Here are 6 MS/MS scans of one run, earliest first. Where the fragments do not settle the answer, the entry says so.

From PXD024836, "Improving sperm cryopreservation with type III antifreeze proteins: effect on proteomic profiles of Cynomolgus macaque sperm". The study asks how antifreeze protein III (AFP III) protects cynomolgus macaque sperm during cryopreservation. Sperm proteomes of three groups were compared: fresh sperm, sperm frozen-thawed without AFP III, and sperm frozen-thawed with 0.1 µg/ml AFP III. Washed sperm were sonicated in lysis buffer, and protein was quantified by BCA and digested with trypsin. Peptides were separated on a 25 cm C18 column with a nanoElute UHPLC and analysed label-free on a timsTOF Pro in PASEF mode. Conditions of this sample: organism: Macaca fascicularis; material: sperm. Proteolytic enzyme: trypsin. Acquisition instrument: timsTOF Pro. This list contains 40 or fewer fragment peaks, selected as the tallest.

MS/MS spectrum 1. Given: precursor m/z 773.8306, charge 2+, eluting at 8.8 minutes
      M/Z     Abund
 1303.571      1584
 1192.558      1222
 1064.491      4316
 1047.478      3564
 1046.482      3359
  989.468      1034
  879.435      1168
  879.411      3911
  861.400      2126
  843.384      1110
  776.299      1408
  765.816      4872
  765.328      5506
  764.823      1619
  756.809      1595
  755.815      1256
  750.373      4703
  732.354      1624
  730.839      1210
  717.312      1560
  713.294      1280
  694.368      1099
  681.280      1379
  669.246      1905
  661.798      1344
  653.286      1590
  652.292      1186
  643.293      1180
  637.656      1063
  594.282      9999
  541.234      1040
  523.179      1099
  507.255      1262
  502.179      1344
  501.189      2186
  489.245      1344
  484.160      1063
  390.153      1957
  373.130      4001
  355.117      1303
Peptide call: NEEQGQE(-h2o)GVSC(cam)LSK (prob. 0.65); else NEE(-h2o)QGQEGVSC(cam)LSK (prob. 0.15); else anything else (prob. 0.20)
Peak annotations for the first candidate: 355.117: b3-H2O; 373.130: b3; 484.160: b4-NH3; 489.245: y4-H2O; 501.189: b4; 507.255: y4; 594.282: y5; 643.293: y12-H2O++; 652.292: y12++; 669.246: b6-NH3; 732.354: y7-H2O; 750.373: y7; 764.823: p-H2O++; 765.328: p-NH3++; 843.384: y8-H2O; 861.400: y8; 989.468: y9; 1046.482: y10; 1047.478: y10 isotope; 1303.571: y12

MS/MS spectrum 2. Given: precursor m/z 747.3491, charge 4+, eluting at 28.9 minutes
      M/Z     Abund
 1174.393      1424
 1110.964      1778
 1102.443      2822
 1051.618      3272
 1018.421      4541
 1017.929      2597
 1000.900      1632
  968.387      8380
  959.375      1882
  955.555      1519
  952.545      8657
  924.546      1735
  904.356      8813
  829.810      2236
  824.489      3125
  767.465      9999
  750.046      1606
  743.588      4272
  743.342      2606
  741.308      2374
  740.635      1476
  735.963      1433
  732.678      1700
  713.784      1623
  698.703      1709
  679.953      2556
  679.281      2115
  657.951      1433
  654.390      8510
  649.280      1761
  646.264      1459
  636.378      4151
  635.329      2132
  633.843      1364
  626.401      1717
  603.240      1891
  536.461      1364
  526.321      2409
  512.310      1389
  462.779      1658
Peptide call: IRPISSIGQVQSYMEHHC(cam)NN(deam)STDRR (prob. 0.40); else IRPISSIGQVQSYMEHHC(cam)N(deam)NSTDRR (prob. 0.40); else anything else (prob. 0.20)
Peak annotations for the first candidate: 526.321: b10++; 603.240: y14+++; 636.378: b6-H2O; 649.280: y10++; 654.390: b6; 713.784: y11++; 740.635: y18+++; 767.465: b7; 824.489: b8; 904.356: y14++; 952.545: b9; 959.375: y15-H2O++; 968.387: y15++; 1017.929: y16++; 1051.618: b10

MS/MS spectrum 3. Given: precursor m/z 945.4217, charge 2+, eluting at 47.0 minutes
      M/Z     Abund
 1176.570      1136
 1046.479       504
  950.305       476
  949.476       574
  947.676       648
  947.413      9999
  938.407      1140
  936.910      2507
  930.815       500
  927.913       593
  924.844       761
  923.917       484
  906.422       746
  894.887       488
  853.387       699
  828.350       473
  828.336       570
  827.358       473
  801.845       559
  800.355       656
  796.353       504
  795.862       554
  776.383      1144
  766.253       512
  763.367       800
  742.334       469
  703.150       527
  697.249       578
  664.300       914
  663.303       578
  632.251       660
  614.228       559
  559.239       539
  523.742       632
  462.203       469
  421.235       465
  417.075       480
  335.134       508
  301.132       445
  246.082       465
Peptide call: WNTDNT(-h2o)LGTEISWENK (prob. 0.15); else WNT(-h2o)DNTLGTEISWENK (prob. 0.15); else WNTD(-h2o)NTLGTEISWENK (prob. 0.10); else anything else (prob. 0.60)
Peak annotations for the first candidate: 523.742: y9-NH3++; 559.239: y4-NH3; 663.303: y5; 697.249: b6-NH3; 776.383: y6; 827.358: b7; 936.910: p-NH3++; 1046.479: y9-NH3; 1176.570: y10

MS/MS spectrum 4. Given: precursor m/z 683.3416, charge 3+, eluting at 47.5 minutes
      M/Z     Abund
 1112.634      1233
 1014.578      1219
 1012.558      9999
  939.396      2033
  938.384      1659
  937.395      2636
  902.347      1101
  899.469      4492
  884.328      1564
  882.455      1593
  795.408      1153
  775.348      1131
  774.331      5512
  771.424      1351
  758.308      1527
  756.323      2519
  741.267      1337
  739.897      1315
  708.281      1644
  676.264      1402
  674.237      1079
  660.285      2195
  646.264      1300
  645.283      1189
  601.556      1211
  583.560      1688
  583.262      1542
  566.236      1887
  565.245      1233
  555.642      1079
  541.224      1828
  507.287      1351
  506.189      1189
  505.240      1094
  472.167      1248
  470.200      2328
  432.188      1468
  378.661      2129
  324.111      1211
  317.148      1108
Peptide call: TQGGSQTNYVLQT(-h2o)EELVAK (prob. 0.15); else TQGGSQTNYVLQTEE(-h2o)LVAK (prob. 0.10); else TQGGSQTNYVLQTE(-h2o)ELVAK (prob. 0.10); else anything else (prob. 0.65)
Peak annotations for the first candidate: 541.224: b6-H2O; 660.285: b7; 756.323: b8-H2O; 771.424: y7; 774.331: b8; 882.455: y8-NH3; 899.469: y8; 937.395: b9; 1012.558: y9

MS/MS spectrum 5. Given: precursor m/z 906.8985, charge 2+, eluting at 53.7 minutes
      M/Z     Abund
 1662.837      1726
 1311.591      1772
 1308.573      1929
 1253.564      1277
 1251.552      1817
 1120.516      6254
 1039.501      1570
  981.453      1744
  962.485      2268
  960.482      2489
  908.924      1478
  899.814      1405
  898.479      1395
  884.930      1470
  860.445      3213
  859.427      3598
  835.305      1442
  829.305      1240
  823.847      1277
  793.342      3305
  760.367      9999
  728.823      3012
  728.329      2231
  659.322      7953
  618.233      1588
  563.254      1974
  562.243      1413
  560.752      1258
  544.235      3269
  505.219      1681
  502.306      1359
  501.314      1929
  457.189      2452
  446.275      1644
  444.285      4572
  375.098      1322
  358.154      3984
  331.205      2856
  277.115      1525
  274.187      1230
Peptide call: EVEFGM(ox)C(cam)T(-h2o)VTC(cam)GIGVR (prob. 0.20); else EVEFGM(ox)C(cam)TVT(-h2o)C(cam)GIGVR (prob. 0.20); else anything else (prob. 0.60)
Peak annotations for the first candidate: 274.187: y2; 331.205: y3; 358.154: b3; 444.285: y4; 501.314: y5; 505.219: b4; 544.235: b5-H2O; 562.243: b5; 728.329: y13++; 1251.552: y11; 1308.573: y12

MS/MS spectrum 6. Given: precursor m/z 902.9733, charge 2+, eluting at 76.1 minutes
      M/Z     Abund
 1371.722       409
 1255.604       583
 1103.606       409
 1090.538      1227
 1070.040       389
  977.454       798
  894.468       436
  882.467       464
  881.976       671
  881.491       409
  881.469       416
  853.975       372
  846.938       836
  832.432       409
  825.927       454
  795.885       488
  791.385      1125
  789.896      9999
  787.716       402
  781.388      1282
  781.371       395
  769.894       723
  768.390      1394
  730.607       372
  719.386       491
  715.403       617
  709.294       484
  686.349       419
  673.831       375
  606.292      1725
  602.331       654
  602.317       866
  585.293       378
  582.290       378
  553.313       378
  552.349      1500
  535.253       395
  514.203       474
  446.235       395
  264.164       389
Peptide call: ILPGK(carb)YLEEIATQMR (prob. 0.35); else anything else (prob. 0.65)
Peak annotations: 535.253: y4; 552.349: b5; 602.317: internal PGK(carb)YL; 606.292: y5; 715.403: b6; 719.386: y6; 781.388: y13-NH3++; 789.896: y13++; 894.468: p-NH3++; 977.454: y8; 1090.538: y9; 1371.722: b12